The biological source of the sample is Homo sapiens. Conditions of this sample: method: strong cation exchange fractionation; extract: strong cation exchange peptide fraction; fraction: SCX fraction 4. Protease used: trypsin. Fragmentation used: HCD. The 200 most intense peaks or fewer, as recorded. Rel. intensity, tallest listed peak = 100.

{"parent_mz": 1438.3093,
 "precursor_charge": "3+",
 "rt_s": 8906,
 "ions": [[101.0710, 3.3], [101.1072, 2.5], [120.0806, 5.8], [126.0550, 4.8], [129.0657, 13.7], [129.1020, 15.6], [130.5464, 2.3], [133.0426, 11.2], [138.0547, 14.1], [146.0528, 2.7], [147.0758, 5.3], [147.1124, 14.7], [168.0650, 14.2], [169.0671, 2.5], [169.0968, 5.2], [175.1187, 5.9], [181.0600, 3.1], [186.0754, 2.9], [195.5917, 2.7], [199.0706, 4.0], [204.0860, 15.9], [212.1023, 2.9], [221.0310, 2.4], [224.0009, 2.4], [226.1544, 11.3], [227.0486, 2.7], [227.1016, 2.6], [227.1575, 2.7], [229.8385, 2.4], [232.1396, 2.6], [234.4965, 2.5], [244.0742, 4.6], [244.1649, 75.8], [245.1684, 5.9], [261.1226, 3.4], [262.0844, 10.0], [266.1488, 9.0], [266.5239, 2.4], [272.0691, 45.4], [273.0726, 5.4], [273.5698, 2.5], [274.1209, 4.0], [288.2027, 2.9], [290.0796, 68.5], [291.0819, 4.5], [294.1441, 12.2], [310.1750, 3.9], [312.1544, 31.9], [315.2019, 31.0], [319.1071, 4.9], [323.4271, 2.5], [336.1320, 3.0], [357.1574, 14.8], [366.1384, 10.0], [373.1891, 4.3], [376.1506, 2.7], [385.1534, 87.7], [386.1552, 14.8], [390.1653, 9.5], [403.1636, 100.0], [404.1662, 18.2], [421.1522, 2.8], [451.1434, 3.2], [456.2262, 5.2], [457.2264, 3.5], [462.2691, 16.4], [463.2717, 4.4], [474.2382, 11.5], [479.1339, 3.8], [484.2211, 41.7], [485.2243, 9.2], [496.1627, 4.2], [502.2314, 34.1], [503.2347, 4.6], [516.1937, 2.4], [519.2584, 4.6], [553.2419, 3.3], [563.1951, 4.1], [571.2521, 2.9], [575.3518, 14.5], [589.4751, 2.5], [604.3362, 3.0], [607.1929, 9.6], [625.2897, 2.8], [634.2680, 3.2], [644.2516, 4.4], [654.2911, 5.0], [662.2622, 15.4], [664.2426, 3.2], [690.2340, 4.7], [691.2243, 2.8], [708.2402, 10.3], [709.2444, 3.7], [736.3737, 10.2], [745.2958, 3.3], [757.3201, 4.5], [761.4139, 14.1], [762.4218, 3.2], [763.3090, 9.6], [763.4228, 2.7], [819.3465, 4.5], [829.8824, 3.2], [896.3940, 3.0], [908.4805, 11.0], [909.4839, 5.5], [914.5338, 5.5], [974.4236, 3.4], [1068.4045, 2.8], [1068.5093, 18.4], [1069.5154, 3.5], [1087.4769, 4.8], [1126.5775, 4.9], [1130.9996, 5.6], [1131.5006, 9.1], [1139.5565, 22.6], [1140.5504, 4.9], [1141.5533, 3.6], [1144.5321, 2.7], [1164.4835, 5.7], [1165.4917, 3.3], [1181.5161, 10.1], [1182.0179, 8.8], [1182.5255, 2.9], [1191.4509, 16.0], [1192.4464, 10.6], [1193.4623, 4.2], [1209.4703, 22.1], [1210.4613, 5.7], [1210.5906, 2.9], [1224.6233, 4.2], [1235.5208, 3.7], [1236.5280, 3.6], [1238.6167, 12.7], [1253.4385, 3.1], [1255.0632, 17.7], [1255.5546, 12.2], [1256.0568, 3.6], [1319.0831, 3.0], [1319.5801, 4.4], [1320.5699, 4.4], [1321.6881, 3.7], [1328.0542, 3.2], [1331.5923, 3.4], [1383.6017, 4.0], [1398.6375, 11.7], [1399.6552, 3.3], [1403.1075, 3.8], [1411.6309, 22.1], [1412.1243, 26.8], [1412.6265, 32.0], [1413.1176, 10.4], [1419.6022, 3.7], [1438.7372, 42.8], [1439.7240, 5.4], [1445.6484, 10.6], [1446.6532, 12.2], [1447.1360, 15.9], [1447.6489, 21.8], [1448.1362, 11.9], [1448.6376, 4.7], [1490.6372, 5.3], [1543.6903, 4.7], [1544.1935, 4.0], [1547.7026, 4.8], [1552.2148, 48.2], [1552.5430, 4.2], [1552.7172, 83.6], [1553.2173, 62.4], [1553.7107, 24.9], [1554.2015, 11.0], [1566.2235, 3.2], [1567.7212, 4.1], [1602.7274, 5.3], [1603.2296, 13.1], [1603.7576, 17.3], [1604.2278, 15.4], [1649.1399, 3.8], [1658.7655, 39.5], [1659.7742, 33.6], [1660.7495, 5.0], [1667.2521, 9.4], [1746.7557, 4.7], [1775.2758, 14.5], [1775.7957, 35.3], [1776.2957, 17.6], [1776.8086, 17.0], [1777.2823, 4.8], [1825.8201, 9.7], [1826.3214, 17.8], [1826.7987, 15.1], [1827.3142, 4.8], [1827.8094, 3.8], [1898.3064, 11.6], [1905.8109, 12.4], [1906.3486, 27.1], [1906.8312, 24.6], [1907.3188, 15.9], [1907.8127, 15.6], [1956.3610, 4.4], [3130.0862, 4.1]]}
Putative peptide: EC(cam)LVC(cam)TGC(cam)QTPLAGQQFTSRDEDPYC(cam)VAC(cam)FGELFAPK at M+1 - fairly high
Formula: C184H279N49O61S5; Calculated monoisotopic mass: 4310.8840 Da; Organism: Homo sapiens; Observed mass: 4311.906 Da (M+1 peak); Order taken from the database: E1-C2, C8-Q9, P11-L12, G14-Q15, R20-D23, P24-Y25, G31-E32
Peak labels:
ion	m/z
imm. Q	101.07
imm. K	101.11
imm. F	120.08
int(AG)	129.07
y1-H2O	129.10
imm. C(cam)	133.04
y1	147.11
int(AP)	169.10
y2-H2O	226.15
y2-H2O 13C	227.16
y2	244.16
y2 13C	245.17
int(PY)	261.12
a2	262.08
b2-H2O	272.07
b2-H2O 13C	273.07
int(C(cam)L)	274.12
b2	290.08
b2 13C	291.08
y3	315.20
int(C(cam)TG)	319.11
int(C(cam)LV)	373.19
int(DPY)	376.15
b3-H2O	385.15
b3-H2O 13C	386.16
b3	403.16
b3 13C	404.17
int(PYC(cam))	421.15
y4	462.27
y4 13C	463.27
a4	474.24
int(C(cam)TGC(cam))	479.13
b4-H2O	484.22
b4-H2O 13C	485.22
b4	502.23
b4 13C	503.23
y5	575.35
a5	634.27
b5-H2O	644.25
b5	662.26
b6-H2O	745.30
y7	761.41
y7 13C	762.42
b6	763.31
y7 13C2	763.42
y14^2	829.88
y8	908.48
y8 13C	909.48
y9	1068.51
y9 13C	1069.52
y18^2	1087.48
y19^2	1131.00
y19^2 13C	1131.50
y10	1139.56
y10 13C	1140.55
y10 13C2	1141.55
y20^2	1181.52
y20^2 13C	1182.02
y20^2 13C2	1182.53
b10-H2O	1191.45
b10-H2O 13C	1192.45
b10	1209.47
y11	1238.62
y21^2	1255.06
y21^2 13C	1255.55
y21^2 13C2	1256.06
y22^2	1319.08
y22^2 13C	1319.58
y12	1398.64
y24-NH3^2	1403.11
y24^2	1411.63
y24^2 13C	1412.12
y24^2 13C2	1412.63
y24^2 13C3	1413.12
b12	1419.60
y25^2	1447.14
y25^2 13C	1447.65
b13	1490.64
y13-H2O	1543.69
y27^2	1552.21
y27^2 13C	1552.72
y27^2 13C2	1553.22
y27^2 13C3	1553.71
y28^2	1602.73
y28^2 13C	1603.23
y14	1658.77
y14 13C	1659.77
y30^2	1746.76
y31^2	1775.28
y32^2	1825.82
y32^2 13C	1826.32
y33^2	1905.81